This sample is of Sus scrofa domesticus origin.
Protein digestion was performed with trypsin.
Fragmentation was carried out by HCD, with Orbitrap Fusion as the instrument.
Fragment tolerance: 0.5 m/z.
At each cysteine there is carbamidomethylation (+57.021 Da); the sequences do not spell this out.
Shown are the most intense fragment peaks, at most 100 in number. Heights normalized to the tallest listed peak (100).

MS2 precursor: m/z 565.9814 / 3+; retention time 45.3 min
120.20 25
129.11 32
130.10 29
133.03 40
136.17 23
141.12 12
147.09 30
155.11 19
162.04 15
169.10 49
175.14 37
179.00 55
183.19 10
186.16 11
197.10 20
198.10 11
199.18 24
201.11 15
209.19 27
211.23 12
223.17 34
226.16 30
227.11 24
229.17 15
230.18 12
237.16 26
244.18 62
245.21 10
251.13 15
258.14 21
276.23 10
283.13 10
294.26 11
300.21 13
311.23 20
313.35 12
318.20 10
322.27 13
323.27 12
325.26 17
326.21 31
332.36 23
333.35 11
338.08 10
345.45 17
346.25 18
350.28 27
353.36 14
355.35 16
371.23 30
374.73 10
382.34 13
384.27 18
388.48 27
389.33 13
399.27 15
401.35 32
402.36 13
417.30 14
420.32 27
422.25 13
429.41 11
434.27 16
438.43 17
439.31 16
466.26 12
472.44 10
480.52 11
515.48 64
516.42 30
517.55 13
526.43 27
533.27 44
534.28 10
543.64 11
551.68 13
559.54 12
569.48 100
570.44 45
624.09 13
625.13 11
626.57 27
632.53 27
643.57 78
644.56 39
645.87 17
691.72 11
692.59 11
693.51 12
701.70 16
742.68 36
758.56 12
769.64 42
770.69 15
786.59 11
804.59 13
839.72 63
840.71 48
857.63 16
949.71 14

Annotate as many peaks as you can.
175.14: y(1)+ | 345.45: y(3)+ | 515.48: y(5)+ | 643.57: y(6)+ | 742.68: y(7)+ | 839.72: y(8)+ | 434.27: b(4)+ | 786.59: b(8)+ | 857.63: b(9)+ | 429.41: b(9)++ | 417.30: b(4)-NH3+ | 420.32: y(8)++ or b(9)-H2O++ | 533.27: y(11)++ or b(5)+ | 644.56: y(6)+ M+1

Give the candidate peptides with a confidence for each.
TNM[Oxidation]AVVPGAPVQGLVAR
Confidence in the match: 99%
Close rivals: nothing close

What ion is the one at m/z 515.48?
mz=515.48; ion=y(5)+; description=the last 5 residues (GLVAR), charge 1+

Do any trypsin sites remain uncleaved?
No site was missed.

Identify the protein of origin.
Syndecan binding protein (SDCBP, A0A4X1SNY0), residues 68 to 84.

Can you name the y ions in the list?
y1, y3, y5, y6, y7 and y8.